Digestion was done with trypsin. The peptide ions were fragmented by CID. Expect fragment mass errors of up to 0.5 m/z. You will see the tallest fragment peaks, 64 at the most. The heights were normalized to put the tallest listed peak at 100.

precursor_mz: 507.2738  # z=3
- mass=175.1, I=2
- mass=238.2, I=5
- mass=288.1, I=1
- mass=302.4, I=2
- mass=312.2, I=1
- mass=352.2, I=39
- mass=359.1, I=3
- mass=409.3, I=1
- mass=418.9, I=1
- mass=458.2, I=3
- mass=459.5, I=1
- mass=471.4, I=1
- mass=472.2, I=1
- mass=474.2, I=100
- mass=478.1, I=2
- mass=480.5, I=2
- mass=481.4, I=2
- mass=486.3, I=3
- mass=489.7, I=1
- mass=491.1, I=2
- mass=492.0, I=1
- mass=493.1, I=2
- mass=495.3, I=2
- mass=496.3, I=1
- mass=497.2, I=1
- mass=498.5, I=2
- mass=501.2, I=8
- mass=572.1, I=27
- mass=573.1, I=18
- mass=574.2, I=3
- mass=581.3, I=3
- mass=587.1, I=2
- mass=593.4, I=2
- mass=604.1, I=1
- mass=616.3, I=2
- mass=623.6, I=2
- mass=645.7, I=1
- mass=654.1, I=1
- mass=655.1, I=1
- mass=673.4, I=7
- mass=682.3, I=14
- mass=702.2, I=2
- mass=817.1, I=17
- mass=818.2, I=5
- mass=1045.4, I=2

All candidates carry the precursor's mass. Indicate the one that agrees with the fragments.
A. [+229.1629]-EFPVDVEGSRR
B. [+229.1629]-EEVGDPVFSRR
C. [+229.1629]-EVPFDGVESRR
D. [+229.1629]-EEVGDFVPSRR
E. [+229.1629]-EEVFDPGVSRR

[+229.1629]-EFPVDVEGSRR, labeled A. Totals of matched b and y ions: 13 for A, 5 for B, 10 for C, 5 for D and 7 for E.

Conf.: secure
Assignments:
238.2 → y4^2
352.2 → y6^2
359.1 → b1
458.2 → y4-NH3
478.1 → a2
498.5 → y9-H2O^2
501.2 → prec-H2O^3
572.1 → y10-H2O^2
581.3 → y10^2
587.1 → y5-NH3
673.4 → b10^2
817.1 → b5